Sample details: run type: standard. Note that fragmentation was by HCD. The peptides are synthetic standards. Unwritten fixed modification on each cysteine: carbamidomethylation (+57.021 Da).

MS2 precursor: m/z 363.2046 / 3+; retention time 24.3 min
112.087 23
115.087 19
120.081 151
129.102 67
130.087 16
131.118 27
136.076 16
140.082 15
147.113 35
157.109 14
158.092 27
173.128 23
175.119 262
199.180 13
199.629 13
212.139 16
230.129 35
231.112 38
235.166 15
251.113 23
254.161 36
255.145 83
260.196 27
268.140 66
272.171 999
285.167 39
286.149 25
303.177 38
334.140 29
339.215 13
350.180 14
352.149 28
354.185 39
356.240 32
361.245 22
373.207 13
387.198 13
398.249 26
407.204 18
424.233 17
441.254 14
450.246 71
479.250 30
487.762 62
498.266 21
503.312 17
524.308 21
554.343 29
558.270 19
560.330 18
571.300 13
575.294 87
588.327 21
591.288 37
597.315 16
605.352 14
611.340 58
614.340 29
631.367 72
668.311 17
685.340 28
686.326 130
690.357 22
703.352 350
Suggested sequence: LQRVGFDPR [0.99]
Formula: C48H78N16O13
Calculated monoisotopic mass: 1086.5934 Da
Matched intensity: 52%
Bond coverage: 7 of 8
Neutral mass: 1086.592 Da
Order taken from the database: Q2-R3
Peak labels:
112.087 23 immonium R-NH3
115.087 19 ?
120.081 151 immonium F
129.102 67 ?
130.087 16 ?
131.118 27 ?
136.076 16 ?
140.082 15 ?
147.113 35 ?
157.109 14 y1-H2O
158.092 27 y1-NH3
173.128 23 ?
175.119 262 y1
199.180 13 ?
199.629 13 b3^2
212.139 16 ?
230.129 35 ?
231.112 38 ?
235.166 15 ?
251.113 23 ?
254.161 36 y2-H2O
255.145 83 y2-NH3
260.196 27 ?
268.140 66 ?
272.171 999 y2
285.167 39 int(QR)
286.149 25 ?
303.177 38 ?
334.140 29 ?
339.215 13 ?
350.180 14 ?
352.149 28 ?
354.185 39 ?
356.240 32 ?
361.245 22 ?
373.207 13 ?
387.198 13 y3
398.249 26 b3
407.204 18 ?
424.233 17 ?
441.254 14 int(QRVG)
450.246 71 ?
479.250 30 y8-NH3^2
487.762 62 y8^2
498.266 21 ?
503.312 17 ?
524.308 21 ?
554.343 29 b5
558.270 19 ?
560.330 18 ?
571.300 13 ?
575.294 87 ?
588.327 21 ?
591.288 37 y5
597.315 16 ?
605.352 14 ?
611.340 58 ?
614.340 29 ?
631.367 72 ?
668.311 17 ?
685.340 28 ?
686.326 130 ?
690.357 22 y6
703.352 350 ?